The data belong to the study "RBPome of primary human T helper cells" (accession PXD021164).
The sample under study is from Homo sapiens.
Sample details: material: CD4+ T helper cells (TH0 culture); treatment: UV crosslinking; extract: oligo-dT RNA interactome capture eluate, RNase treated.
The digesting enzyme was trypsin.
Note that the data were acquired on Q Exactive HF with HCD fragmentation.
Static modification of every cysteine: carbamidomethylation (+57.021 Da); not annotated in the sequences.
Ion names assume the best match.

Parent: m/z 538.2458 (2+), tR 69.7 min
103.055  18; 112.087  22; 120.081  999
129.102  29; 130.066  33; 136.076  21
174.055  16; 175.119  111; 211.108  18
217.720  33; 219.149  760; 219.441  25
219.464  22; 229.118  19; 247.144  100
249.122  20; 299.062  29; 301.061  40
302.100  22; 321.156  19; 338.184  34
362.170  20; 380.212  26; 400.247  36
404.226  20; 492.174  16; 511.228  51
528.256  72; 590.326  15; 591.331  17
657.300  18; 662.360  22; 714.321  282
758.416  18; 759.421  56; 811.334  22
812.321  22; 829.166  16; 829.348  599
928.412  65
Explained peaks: {"y1 +R": 175.119, "y2 +Y": 338.184, "y3 +W(+3.99)": 528.256, "y4 +E": 657.300, "y5 +G": 714.321, "y6 +D": 829.348, "y7 +V": 928.412, "b2 +FV": 247.144, "b3 +D": 362.170, "y2-17": 321.156, "y3-17": 511.228, "y6-18": 811.334, "y6-17": 812.321, "a2": 219.149, "int DGE": 302.100, "int DGEW(+3.99)": 492.174, "Imm-R-17": 112.087, "Imm-F": 120.081, "Imm-Y": 136.076}
Potential peptides:
1) FVDGEW(+3.99)YR [90%]
Mods: oxidation to kynurenine on W6 | Formula: C50H66N12O15 | Calculated monoisotopic mass: 1074.4771 Da | Error: -0.0 ppm | From protein: Staphylococcal nuclease domain-containing protein 1 (SND1, Q7KZF4) | Protein positions: 740-747 | Protein's organism: Homo sapiens | Precursor neutral mass: 1074.477 Da | Order not shown by the fragments: none